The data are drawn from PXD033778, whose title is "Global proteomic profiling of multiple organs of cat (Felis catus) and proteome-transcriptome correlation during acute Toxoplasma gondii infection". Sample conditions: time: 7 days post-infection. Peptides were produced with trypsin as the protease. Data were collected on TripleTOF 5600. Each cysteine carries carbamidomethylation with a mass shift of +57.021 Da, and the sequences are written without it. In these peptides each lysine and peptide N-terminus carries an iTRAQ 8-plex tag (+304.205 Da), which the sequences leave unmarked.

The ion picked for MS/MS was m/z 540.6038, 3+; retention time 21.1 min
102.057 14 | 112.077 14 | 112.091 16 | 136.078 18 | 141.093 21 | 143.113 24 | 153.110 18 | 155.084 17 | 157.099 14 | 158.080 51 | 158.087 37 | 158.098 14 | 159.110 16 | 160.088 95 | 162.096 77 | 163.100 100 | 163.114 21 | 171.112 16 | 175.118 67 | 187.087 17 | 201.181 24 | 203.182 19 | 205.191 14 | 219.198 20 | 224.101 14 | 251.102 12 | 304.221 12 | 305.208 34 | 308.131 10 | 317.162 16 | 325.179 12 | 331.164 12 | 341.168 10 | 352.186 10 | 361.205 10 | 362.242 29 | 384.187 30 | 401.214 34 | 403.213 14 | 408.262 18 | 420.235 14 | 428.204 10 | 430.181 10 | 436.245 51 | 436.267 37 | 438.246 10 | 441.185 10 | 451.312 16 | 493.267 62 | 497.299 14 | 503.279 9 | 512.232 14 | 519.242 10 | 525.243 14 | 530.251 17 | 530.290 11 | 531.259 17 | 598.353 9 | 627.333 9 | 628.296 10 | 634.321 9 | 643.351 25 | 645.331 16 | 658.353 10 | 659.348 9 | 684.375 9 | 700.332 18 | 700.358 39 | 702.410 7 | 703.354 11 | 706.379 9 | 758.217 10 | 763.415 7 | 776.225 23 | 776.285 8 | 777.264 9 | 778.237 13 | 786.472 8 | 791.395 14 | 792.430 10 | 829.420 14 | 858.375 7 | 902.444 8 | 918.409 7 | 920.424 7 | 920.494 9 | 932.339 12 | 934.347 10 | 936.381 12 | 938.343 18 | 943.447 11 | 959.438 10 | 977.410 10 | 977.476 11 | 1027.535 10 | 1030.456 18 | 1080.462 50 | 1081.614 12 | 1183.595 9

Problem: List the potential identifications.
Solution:
- MGPSGGEGLEPER: confident

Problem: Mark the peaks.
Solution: {"175.118": "y1 +R", "401.214": "y3 +PE", "530.251": "y4 +E", "643.351": "y5 +L", "700.358": "y6 +G", "829.420": "y7 +E", "943.447": "y9 +GG", "1030.456": "y10 +S", "436.245": "b1 +M", "493.267": "b2 +G", "791.395": "b6", "920.424": "b7 +E", "977.476": "b8 +G", "384.187": "y3-NH3", "659.348": "b4-H2O", "902.444": "b7-H2O", "959.438": "b8-H2O", "408.262": "a1"}